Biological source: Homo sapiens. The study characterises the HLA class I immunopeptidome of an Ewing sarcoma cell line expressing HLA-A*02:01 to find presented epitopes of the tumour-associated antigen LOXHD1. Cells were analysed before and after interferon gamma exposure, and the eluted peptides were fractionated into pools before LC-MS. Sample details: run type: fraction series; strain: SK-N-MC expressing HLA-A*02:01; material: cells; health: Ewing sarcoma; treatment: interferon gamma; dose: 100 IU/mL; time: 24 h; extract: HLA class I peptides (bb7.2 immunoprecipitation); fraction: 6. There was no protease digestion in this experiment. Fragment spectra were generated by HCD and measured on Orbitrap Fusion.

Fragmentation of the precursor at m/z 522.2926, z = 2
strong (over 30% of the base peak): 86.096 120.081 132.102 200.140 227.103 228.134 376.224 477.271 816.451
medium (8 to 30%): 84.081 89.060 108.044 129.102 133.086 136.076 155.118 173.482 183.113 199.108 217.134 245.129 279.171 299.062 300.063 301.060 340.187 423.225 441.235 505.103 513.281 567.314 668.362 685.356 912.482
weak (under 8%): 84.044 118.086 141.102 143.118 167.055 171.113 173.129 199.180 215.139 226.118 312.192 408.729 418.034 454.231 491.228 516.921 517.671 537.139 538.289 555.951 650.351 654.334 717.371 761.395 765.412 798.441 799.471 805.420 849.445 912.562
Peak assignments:
84.044 imm E-18
86.096 imm L/I
120.081 imm F
132.102 y1
171.113 internal-TP-28
199.108 internal-TP
200.140 a2
215.139 internal-IT
217.134 internal-PF-28
227.103 internal-PE
228.134 b2
245.129 internal-PF
279.171 y2
312.192 internal-ITP
340.187 internal-IPE
376.224 y3
441.235 internal-PEIT
454.231 b4
477.271 y4
538.289 internal-PEITP
567.314 b5
650.351 b6-18
668.362 b6
685.356 internal-PEITPF
765.412 b7
798.441 y7-18
816.451 y7
912.482 b8
Proposed peptide: NIPEITPFL
P(correct): 99%
Runners-up: none
Mods: none
Chemical formula: C50H78N10O14
Mass error: +0.7 ppm
Matched intensity: 71%
Backbone bonds with an ion: 6 of 8
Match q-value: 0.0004
Precursor neutral mass: 1042.571 Da
Residues whose order the peaks leave open: N1-I2, P3-E4